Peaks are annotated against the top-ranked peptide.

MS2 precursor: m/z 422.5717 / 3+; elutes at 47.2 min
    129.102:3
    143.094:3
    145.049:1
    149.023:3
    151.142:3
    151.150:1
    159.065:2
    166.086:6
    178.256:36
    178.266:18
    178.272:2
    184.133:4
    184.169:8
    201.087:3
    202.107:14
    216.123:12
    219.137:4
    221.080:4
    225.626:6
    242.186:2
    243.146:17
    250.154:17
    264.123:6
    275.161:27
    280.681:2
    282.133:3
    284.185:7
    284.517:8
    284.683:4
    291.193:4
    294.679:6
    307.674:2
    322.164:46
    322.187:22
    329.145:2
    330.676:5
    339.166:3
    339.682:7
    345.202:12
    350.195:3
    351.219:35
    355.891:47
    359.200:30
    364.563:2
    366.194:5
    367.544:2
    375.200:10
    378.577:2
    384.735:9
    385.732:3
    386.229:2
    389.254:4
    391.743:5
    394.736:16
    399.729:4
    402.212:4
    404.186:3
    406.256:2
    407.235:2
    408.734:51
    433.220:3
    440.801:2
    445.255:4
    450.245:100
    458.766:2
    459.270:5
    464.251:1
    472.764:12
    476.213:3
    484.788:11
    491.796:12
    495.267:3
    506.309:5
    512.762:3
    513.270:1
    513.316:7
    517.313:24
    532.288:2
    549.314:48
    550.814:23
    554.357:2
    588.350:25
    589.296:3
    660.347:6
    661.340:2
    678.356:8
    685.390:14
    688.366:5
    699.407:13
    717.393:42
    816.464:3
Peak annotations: {"166.086": "y1 +F", "322.187": "y2 +R", "450.245": "y3 +Q", "225.626": "y3++", "549.314": "y4 +V", "275.161": "y4++", "678.356": "y5 +E", "339.682": "y5++", "375.200": "y6++ +A", "512.762": "y9++ +FGA", "242.186": "b2 +KL", "389.254": "b3 +F", "517.313": "b5 +GA", "588.350": "b6 +A", "294.679": "b6++", "717.393": "b7 +E", "359.200": "b7++", "816.464": "b8 +V", "408.734": "b8++", "472.764": "b9++ +Q", "550.814": "b10++ +R", "433.220": "y3-NH3", "532.288": "y4-NH3", "660.347": "y5-H2O", "330.676": "y5-H2O++", "366.194": "y6-H2O++", "250.154": "b5-H2O++", "350.195": "b7-H2O++", "399.729": "b8-H2O++", "464.251": "b9-NH3++", "201.087": "int AE", "329.145": "int GAAE"}
First choice: KLFGAAEVQRF
ID confidence: secure, 99%
Alternatives: none
Modified residues: none
Elemental formula: C59H92N16O15
Calculated mass: 1264.6928 Da
Error: +0.4 ppm
Matched intensity: 53%
Bonds covered: 8 of 10
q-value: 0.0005
Protein match: Spectrin alpha chain, non-erythrocytic 1 (SPTAN1, Q13813)
Position in protein: 250-260

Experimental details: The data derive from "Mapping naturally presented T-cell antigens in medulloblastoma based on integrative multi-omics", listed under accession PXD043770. Species of origin: Homo sapiens. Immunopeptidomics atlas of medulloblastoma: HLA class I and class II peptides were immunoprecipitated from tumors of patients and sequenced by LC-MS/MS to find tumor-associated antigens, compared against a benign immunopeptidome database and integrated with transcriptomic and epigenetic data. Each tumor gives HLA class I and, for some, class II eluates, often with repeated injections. Recorded for this sample: material: brain tumor tissue; clinical group: medulloblastoma; extract: HLA class I immunoprecipitation (W6/32). The peptides were analyzed without enzymatic digestion. Fragment spectra were generated by CID and measured on Orbitrap Fusion Lumos.